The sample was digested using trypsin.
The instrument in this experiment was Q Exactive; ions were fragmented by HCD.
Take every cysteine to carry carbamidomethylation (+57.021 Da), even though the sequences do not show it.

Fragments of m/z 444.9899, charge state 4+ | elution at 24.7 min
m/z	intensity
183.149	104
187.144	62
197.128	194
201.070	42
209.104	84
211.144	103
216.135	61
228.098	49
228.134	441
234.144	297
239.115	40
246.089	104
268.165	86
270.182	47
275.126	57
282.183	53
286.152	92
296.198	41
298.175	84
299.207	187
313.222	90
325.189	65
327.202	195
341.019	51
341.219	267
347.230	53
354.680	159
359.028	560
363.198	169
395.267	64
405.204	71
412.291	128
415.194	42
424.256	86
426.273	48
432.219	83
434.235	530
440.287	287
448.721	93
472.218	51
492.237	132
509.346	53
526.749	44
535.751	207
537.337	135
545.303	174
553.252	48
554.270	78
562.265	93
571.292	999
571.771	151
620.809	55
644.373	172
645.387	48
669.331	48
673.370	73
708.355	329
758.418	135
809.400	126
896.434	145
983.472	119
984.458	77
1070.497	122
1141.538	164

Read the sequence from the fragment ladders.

The precursor sits at m/z 444.9899 with charge 4+, so the neutral mass is 1775.930 Da.

y ions: C-terminus first, starting mass water plus a proton (19.018):
y 363.198: +344.180 = an unresolved gap
y 434.235: +71.037 = A
y 571.292: +137.057 = H
y 708.355: +137.063 = H
y 809.400: +101.045 = T
y 896.434: +87.034 = S
y 983.472: +87.038 = S
y 1070.497: +87.025 = S
y 1141.538: +71.041 = A
Gap between the last y ion and the whole peptide (MH+): 635.40 = an unresolved gap

b series, N-terminal end first, starting from the mass of a proton (1.007):
b 228.134: +227.127 = a gap consistent with A + R, or L/I + N, or Q + V
b 327.202: +99.068 = V
b 440.287: +113.085 = L/I
b 537.337: +97.050 = P

Given the precursor mass, the b ion at 537.337 and the y ion at 1141.538 break bonds that are 99.07 apart: V

Result: (227.127 Da)VLPVASSSTHHA(344.180 Da), incomplete where a mass is shown. Leu and Ile weigh the same, so both are written L.

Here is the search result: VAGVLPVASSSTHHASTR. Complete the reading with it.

227.127 Da is VAG, whose residues add up to 227.127.
344.180 Da is STR, whose residues add up to 344.181.
The whole peptide comes to 1775.928 Da, against 1775.930 measured.

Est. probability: 0.99
Identified fragments: internal LP-CO (183.149); internal PV (197.128); internal HA (209.104); internal LP (211.144); b3 (228.134); internal TH (239.115); internal PVA (268.165); internal GVL (270.182); internal HH (275.126); y5++ (286.152); a4 (299.207); b4 (327.202); internal AGVL (341.219); y6++ (354.680); y3 (363.198); y7++ (405.204); a5 (412.291); y4 (434.235); b5 (440.287); y8++ (448.721); y9++ (492.237); a6 (509.346); y10-H2O++ (526.749); y10++ (535.751); b6 (537.337); y5-NH3 (554.270); y11-H2O++ (562.265); y5 (571.292); y12++ (620.809); y13++ (669.331); y6 (708.355); y7 (809.400); y8 (896.434); y9 (983.472); y10 (1070.497); y11 (1141.538)